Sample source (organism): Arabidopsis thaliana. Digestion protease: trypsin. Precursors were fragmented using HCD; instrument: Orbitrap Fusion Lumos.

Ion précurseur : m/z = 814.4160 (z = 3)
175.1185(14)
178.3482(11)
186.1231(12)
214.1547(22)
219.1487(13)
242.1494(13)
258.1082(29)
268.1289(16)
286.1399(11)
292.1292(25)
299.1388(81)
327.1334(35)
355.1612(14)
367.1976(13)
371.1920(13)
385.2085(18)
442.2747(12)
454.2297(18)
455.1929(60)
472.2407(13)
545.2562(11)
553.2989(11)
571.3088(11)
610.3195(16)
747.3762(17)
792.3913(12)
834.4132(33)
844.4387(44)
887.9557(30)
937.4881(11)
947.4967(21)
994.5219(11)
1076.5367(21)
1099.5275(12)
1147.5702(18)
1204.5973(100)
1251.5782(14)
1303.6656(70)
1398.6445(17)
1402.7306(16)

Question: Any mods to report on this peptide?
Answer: No, there is none to report.

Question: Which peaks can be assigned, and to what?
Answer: int. QI-CO at 214.1547; int. QI at 242.1494; int. GAE at 258.1082; int. PST-H2O at 268.1289; int. PST at 286.1399; int. YQ at 292.1292; a2 at 299.1388; b2 at 327.1334; int. VSPS at 371.1920; int. PSTV at 385.2085; b3 at 455.1929; y5 at 610.3195; y6 at 747.3762; y7 at 834.4132; y16²⁺ at 844.4387; y17²⁺ at 887.9557; y18²⁺ at 937.4881; y8 at 947.4967; y9 at 1076.5367; y10 at 1147.5702; y11 at 1204.5973; y12 at 1303.6656; y13 at 1402.7306

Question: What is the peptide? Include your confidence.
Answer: YYQIVSPSTVVGAEISHNFTTK (very high)